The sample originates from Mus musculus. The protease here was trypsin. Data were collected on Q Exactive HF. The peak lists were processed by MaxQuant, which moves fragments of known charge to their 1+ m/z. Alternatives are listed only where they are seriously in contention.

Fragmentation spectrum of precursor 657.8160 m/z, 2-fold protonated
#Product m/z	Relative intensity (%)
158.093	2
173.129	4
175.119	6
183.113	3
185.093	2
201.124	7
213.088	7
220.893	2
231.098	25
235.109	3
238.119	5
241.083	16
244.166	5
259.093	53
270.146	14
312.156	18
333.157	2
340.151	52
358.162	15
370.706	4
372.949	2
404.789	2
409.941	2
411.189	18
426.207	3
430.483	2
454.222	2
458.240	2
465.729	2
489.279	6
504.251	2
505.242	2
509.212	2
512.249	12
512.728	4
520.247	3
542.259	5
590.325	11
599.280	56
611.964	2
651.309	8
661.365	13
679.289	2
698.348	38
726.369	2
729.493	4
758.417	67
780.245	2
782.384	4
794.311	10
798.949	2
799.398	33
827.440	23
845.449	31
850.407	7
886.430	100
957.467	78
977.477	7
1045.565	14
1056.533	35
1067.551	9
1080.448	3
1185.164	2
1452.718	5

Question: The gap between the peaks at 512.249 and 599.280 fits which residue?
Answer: For a gap of 87.031, the match is serine (S), with residue mass 87.032.

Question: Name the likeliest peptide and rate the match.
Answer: EEVASTVSSSYR
Certainty: 90%
Lower-ranked matches: none

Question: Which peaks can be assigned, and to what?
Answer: y1-NH3+ 158.093 | TV-CO internal 173.129 | y1+ 175.119 | TV-H2O internal 183.113 | TV internal 201.124 | a2+ 231.098 | b2-H2O+ 241.083 | b2+ 259.093 | b3-H2O+ 340.151 | b3+ 358.162 | b4-H2O+ 411.189 | y4+ 512.249 | y5+ 599.280 | y6+ 698.348 | y7+ 799.398 | y8+ 886.430 | y9+ 957.467 | y10+ 1056.533

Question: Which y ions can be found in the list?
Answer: y1, y4, y5, y6, y7, y8, y9 and y10.

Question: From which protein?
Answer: Microtubule-associated protein 6 (Map6, Q7TSJ2), residues 420 to 431.